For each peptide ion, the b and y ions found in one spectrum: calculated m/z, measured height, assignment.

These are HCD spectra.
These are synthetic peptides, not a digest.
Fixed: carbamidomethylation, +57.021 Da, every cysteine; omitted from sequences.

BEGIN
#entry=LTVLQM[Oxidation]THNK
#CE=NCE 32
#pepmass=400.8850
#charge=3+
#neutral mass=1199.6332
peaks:
147.113  87 <y1>
215.139  86 <b2>
261.156  90 <y2>
314.207  13 <b3>
387.682  35 <y6++>
398.215  64 <y3>
444.224  100 <y7++>
493.758  25 <y8++>
499.262  68 <y4>
544.282  9 <y9++>
646.298  94 <y5>
702.385  10 <b6>
774.356  74 <y6>
887.440  100 <y7>
END

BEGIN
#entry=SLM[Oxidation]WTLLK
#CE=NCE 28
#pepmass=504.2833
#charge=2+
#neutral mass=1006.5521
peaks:
147.113  16 <y1>
201.123  32 <b2>
260.197  11 <y2>
348.159  8 <b3>
373.281  9 <y3>
404.225  21 <y6++>
460.767  14 <y7++>
474.329  14 <y4>
635.286  2 <b5>
660.408  51 <y5>
748.370  2 <b6>
807.443  100 <y6>
END

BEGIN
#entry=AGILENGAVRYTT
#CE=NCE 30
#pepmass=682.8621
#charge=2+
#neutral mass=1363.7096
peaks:
120.066  14 <y1>
129.066  4 <b2>
221.113  15 <y2>
242.150  89 <b3>
355.234  15 <b4>
484.277  7 <b5>
491.277  9 <b10++>
540.278  30 <y4>
562.291  4 <y10++>
598.320  4 <b6>
623.333  4 <b12++>
639.346  30 <y5>
655.341  3 <b7>
710.383  16 <y6>
767.405  65 <y7>
881.448  100 <y8>
981.548  10 <b10>
1010.490  89 <y9>
1123.574  42 <y10>
1144.611  6 <b11>
END

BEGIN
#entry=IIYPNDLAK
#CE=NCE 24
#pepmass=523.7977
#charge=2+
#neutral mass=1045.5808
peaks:
227.175  47 <b2>
329.182  2 <y6++>
390.239  6 <b3>
410.714  31 <y7++>
560.304  2 <y5>
657.357  48 <y6>
820.420  100 <y7>
933.504  8 <y8>
END

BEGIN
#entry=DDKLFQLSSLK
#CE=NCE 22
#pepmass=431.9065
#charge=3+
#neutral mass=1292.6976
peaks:
147.113  9 <y1>
217.634  5 <y4++>
231.061  12 <b2>
260.197  6 <y2>
274.176  7 <y5++>
310.158  3 <b5++>
338.205  4 <y6++>
347.229  18 <y3>
359.156  6 <b3>
374.187  29 <b6++>
411.740  3 <y7++>
430.729  2 <b7++>
434.261  97 <y4>
472.240  26 <b4>
474.245  3 <b8++>
532.329  26 <y9++>
547.345  100 <y5>
589.843  8 <y10++>
619.309  30 <b5>
675.404  15 <y6>
747.367  32 <b6>
822.472  1 <y7>
860.451  2 <b7>
END

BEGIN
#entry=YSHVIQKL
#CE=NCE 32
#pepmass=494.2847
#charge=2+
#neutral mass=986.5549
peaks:
132.102  25 <y1>
251.103  11 <b2>
260.197  60 <y2>
300.661  1 <b5++>
369.237  63 <y6++>
388.162  100 <b3>
388.255  13 <y3>
412.753  41 <y7++>
428.737  6 <b7++>
487.230  90 <b4>
501.340  28 <y4>
600.314  48 <b5>
600.408  23 <y5>
728.373  27 <b6>
737.467  17 <y6>
824.499  9 <y7>
856.468  4 <b7>
END

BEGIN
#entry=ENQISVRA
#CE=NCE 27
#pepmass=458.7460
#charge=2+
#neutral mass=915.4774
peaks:
244.093  5 <b2>
246.156  13 <y2>
337.203  2 <y6++>
345.224  9 <y3>
372.151  9 <b3>
394.225  2 <y7++>
432.257  100 <y4>
545.341  43 <y5>
673.399  26 <y6>
END

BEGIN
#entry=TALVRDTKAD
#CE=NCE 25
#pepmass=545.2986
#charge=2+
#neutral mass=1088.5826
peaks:
173.092  28 <b2>
205.082  25 <y2>
286.176  14 <b3>
434.225  38 <y4>
443.261  50 <b8++>
459.256  25 <y8++>
478.780  100 <b9++>
494.775  12 <y9++>
656.373  53 <b6>
705.353  11 <y6>
757.420  7 <b7>
804.421  17 <y7>
885.515  23 <b8>
917.505  20 <y8>
END